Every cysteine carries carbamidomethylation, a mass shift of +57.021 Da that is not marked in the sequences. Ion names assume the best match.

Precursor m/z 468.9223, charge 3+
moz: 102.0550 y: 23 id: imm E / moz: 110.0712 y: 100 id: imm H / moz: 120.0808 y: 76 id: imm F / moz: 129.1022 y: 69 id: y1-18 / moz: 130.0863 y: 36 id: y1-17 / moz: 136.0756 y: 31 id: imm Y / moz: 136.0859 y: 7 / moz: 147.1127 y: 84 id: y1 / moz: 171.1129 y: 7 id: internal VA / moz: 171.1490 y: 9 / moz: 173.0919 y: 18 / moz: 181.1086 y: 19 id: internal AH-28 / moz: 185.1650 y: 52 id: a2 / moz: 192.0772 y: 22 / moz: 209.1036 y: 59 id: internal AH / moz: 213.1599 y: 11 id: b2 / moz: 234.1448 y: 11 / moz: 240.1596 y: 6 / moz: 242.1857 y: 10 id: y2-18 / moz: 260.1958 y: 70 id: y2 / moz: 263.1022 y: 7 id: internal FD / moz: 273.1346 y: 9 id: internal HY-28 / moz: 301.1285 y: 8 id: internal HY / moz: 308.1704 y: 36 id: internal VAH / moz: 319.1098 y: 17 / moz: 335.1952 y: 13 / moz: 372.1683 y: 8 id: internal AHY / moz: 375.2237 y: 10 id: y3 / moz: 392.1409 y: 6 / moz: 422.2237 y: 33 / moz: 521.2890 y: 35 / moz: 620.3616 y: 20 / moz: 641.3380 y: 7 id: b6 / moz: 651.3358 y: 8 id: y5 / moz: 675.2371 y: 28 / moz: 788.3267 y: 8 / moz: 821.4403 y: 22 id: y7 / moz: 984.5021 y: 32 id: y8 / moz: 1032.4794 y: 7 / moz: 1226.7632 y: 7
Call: IVAHYGLEFDLK
Probability: 99%
Chemical formula: C67H101N15O18 | Theoretical neutral mass: 1403.7449 Da | Mass error: +0.1 ppm | Cleavages seen: 8 of 11 | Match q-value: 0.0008 | Organism: Helicobacter pylori | Order not fixed by the main ion series: I1-V2, A3-H4, E8-F9

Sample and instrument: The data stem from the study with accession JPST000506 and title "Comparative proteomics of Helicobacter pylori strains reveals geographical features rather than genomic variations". Conditions of this sample: organism: Helicobacter pylori. enzyme=trypsin.